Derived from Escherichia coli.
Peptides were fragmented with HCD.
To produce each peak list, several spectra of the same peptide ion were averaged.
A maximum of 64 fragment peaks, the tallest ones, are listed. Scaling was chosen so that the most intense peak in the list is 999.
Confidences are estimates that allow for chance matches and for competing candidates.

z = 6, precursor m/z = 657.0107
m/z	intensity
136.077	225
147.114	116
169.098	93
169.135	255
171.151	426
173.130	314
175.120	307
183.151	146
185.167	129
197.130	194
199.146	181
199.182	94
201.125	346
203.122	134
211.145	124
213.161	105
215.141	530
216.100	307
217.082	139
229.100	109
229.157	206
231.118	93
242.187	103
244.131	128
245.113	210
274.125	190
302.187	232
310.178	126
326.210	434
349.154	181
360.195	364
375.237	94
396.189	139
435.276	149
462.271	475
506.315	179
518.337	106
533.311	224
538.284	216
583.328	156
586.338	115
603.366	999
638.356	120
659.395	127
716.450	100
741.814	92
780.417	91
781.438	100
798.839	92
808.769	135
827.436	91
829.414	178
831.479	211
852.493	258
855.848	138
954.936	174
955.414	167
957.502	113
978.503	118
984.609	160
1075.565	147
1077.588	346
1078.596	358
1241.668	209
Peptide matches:
#1 DESIRLDKPVMLGGPLAEDRGFILHTPPSN(deam)FASSIR (0.60)
Annotation:
175.12: y1
217.08: a2
375.24: y3
462.27: y4
533.31: y5
829.41: b7
957.50: b8